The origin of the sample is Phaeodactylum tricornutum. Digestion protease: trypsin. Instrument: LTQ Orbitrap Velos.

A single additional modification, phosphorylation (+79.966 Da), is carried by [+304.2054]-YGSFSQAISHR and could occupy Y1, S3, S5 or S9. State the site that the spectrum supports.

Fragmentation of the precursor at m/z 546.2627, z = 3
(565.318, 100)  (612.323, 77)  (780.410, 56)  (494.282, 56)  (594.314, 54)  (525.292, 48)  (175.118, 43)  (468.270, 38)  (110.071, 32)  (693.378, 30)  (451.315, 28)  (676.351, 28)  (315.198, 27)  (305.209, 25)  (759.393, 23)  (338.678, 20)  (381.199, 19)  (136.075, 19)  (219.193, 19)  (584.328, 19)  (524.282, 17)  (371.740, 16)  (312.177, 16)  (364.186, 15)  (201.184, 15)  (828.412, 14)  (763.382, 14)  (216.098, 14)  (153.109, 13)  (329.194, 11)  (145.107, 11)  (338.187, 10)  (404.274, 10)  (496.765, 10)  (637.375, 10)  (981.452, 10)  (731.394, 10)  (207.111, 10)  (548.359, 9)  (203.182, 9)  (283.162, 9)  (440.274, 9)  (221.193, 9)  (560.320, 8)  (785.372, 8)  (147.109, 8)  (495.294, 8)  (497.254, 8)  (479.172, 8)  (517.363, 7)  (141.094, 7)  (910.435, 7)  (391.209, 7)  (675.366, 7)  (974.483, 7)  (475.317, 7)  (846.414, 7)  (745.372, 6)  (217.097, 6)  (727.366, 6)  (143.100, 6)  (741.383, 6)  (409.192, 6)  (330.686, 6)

S9 is the site: [+304.2054]-YGSFSQAIS[+79.9663]HR. S9, not S5, is consistent with y(3) at 479.172, b(5) at 846.414 and b(6) at 974.483. Modification at S9 explains y(3) at 479.172, b(3) at 612.323 and b(4) at 759.393; modification at S3 does not. The ions b(1) at 468.270, b(2) at 525.292 and b(3) at 612.323 fit S9 and not Y1.

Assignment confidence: 0.99
Marked peaks:
m/z 110.071: immonium H
m/z 136.075: immonium Y
m/z 175.118: y(1)
m/z 216.098: int SQ
m/z 283.162: y(5)-H3PO4^2
m/z 305.209: tag ion
m/z 312.177: y(2)
m/z 381.199: y(3)-H3PO4
m/z 440.274: a(1)
m/z 468.270: b(1)
m/z 479.172: y(3)
m/z 494.282: y(4)-H3PO4
m/z 525.292: b(2)
m/z 565.318: y(5)-H3PO4
m/z 584.328: a(3)
m/z 594.314: b(3)-H2O
m/z 612.323: b(3)
m/z 693.378: y(6)-H3PO4
m/z 731.394: a(4)
m/z 741.383: b(4)-H2O
m/z 759.393: b(4)
m/z 780.410: y(7)-H3PO4
m/z 828.412: b(5)-H2O
m/z 846.414: b(5)
m/z 974.483: b(6)